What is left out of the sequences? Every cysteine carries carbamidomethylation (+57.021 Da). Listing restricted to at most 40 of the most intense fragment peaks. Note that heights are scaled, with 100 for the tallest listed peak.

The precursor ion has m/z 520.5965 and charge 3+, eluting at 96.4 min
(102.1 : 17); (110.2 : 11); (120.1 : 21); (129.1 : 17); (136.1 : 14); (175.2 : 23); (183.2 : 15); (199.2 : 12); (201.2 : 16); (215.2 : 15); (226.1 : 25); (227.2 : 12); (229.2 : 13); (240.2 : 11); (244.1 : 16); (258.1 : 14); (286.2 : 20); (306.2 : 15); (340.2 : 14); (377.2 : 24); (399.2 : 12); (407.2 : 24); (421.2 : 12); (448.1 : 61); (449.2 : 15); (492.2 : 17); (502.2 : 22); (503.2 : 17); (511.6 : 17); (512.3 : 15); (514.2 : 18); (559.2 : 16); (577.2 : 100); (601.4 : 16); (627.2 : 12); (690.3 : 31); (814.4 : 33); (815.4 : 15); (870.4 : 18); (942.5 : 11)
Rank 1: N(deam)GIIDLNELEAAMR [98%]
Theoretical neutral mass: 1558.7661 Da | Precursor error: +1.0 ppm | Explained intensity: 49% | Cleavages seen: 10 of 13 | Measured neutral mass: 1558.768 Da
Labelled peaks:
175.2	y1
306.2	y2
377.2	y3
448.1	y4
577.2	y5
690.3	y6
286.2	b3
399.2	b4
514.2	b5
627.2	b6
870.4	b8
492.2	b9^2
559.2	y5-H2O
258.1	a3
449.2	y4+i

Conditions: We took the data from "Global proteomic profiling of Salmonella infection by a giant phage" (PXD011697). Derived from Salmonella phage SPN3US. Sample conditions: material: cells; medium: M9CA medium with glucose. Proteins were cut into peptides with trypsin. Measurements were performed with Orbitrap Fusion Lumos as the instrument. The fragment scans are low resolution (about ±0.5 m/z).